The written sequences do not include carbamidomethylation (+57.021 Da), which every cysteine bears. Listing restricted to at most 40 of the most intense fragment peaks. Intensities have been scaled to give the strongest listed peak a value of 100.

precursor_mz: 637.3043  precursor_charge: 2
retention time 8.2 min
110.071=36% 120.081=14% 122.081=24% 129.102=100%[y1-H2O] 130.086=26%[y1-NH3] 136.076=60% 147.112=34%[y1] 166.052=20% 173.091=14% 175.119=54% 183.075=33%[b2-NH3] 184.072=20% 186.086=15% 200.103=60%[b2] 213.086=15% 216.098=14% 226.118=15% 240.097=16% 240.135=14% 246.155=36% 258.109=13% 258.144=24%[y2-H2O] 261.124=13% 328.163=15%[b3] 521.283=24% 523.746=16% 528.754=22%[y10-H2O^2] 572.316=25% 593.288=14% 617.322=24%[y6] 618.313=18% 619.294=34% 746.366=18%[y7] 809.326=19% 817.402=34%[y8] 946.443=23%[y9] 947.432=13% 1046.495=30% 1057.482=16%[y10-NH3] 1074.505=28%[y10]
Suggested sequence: AQQEAEAAAQEK 0.99
Modified residues: none
Formula: C51H84N16O22
Calculated monoisotopic mass: 1272.5946 Da
Error: -0.4 ppm
Precursor neutral mass: 1272.594 Da
Stretches of unproven order: A1-Q2, A7-E11

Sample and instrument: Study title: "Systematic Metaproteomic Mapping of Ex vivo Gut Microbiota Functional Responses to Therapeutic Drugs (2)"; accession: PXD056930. Sample conditions: organism: human gut metagenome; material: feces (ex vivo cultured gut microbiota). The protease used was trypsin. Peptides were fragmented with HCD and the spectra were recorded on Orbitrap Exploris 480.